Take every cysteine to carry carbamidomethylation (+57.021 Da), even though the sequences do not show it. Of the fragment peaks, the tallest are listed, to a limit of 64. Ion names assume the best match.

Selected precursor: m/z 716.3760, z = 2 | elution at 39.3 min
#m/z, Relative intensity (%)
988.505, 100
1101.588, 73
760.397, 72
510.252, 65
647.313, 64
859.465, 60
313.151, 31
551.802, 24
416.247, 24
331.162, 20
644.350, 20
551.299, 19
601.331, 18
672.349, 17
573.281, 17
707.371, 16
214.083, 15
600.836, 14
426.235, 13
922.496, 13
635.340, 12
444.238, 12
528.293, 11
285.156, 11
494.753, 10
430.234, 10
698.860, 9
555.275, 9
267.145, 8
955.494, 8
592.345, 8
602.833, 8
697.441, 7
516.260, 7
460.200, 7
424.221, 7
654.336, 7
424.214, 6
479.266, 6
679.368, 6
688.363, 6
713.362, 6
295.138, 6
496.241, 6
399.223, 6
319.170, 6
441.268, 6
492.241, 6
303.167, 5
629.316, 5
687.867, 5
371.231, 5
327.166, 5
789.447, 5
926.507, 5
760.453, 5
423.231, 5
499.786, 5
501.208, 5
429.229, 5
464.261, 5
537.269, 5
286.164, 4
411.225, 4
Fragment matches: [(214.083, "b3-H2O"), (303.167, "a4"), (313.151, "b4-H2O"), (331.162, "b4"), (416.247, "a5"), (423.231, "y3"), (426.235, "b5-H2O"), (430.234, "y7++"), (441.268, "VLEV internal"), (444.238, "b5"), (492.241, "y4-H2O"), (494.753, "y8++"), (501.208, "HSFE internal"), (510.252, "y4"), (551.299, "y9++"), (551.802, "y9++ M+1"), (555.275, "b6-H2O"), (573.281, "b6"), (600.836, "y10++"), (629.316, "y5-H2O"), (635.340, "y11-H2O++"), (644.350, "y11++"), (647.313, "y5"), (654.336, "b7-H2O"), (672.349, "b7"), (687.867, "y12++"), (688.363, "y12++ M+1"), (707.371, "precursor-H2O++"), (760.397, "y6"), (859.465, "y7"), (922.496, "b9"), (988.505, "y8"), (1101.588, "y9")]
Best match: GSSVLEVIHSFEK
Confidence: 99%
PTMs: none
Molecular formula: C64H102N16O21
Precursor mass error: -2.2 ppm
Matched intensity: 79%
Cleavages seen: 10 of 12
Measured neutral mass: 1430.737 Da
Order not shown by the fragments: F11-K13

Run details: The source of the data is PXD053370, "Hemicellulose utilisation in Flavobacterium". Derived from Flavobacterium sp. F52. Recorded for this sample: strain: DSM2064 (UW101); material: whole cells; medium: minimal A medium with xyloglucan. Enzymatic digestion was performed using trypsin. Spectrometer: Orbitrap Fusion.